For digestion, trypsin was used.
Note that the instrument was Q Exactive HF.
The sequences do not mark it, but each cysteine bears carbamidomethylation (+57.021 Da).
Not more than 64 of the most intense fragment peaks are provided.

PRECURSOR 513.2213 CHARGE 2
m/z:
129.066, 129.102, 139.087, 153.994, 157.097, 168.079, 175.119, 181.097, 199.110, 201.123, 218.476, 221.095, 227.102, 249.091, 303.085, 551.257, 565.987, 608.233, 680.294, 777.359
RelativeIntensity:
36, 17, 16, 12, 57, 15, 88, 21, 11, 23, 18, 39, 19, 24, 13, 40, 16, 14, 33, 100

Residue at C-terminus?
R = arginine.

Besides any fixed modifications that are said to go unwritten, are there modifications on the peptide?
Yes, the following: oxidation on M1.

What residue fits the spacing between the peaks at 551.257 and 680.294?
Difference 129.037, in line with glutamate (E) (residue mass 129.043).

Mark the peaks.
y1 (175.119); int TP-H2O (181.097); int TP (199.110); a2 (221.095); int PE (227.102); b2 (249.091); y4 (551.257); y5 (680.294); y6 (777.359)

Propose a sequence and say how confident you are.
1. M[Oxidation]TPENFDR [99%]

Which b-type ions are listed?
b2.

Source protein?
MIF4G domain-containing protein (KXV57_001192, A0A9P8NMX2), residues 1115 to 1122.

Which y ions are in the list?
y1, y4, y5 and y6.

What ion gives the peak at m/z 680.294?
The peak at m/z 680.294 comes from y5, that is, the last 5 residues (ENFDR), charge 1+.